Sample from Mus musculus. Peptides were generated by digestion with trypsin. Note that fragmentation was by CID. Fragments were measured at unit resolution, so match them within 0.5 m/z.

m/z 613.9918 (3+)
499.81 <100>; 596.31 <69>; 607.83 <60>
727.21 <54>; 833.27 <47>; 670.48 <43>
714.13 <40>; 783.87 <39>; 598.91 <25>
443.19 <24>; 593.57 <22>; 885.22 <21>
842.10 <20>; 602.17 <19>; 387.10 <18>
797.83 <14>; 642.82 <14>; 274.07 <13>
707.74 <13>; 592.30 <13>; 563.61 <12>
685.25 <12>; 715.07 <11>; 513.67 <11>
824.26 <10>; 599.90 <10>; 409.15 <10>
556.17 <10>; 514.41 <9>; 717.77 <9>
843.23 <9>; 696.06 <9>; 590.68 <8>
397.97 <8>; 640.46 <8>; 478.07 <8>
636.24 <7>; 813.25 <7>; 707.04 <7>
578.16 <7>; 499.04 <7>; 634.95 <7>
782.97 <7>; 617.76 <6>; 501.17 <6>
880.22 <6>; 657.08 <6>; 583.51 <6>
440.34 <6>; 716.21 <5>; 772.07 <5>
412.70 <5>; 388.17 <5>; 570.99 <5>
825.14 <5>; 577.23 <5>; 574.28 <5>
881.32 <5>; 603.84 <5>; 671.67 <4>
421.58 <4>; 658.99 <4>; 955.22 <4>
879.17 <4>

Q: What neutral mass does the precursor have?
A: 1838.954 Da. Working: subtract the proton mass 1.00728 from the m/z, then multiply by 3.

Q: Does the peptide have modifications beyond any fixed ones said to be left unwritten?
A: Yes. To report: a TMT 6/10/11-plex tag on the N-terminus and carbamidomethylation on C5.

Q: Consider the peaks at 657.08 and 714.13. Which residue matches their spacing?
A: The separation is 57.05, consistent with glycine (G) at residue mass 57.02.

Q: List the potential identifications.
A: [TMT6plex]-LPDGC[Carbamidomethyl]LLQGTFYAR (99%)

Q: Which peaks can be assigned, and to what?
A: y3 (409.15); y7(2+) (421.58); y8(2+) (478.07); b7(2+) (499.81); y4 (556.17); b8(2+) (563.61); b9(2+) (592.30); precursor-H2O(3+) (607.83); b10(2+) (642.82); y5 (657.08); y6 (714.13); y6 iso1 (715.07); b5 (772.07); b12(2+) (797.83); b13-H2O(2+) or y7-H2O (824.26); b13(2+) (833.27); y7 (842.10); y7 iso1 (843.23); b6 (885.22); y8 (955.22)

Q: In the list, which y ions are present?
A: y3, y4, y5, y6, y7 and y8.

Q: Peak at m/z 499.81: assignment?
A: Identity of m/z 499.81: b7(2+) - the first 7 residues (LPDGCLL), charge 2+.

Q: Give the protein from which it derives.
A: UBX domain-containing protein 6 (Ubxn6, Q99PL6), residues 343 to 356.

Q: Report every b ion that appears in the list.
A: b5, b6, b7, b8, b9, b10, b12 and b13.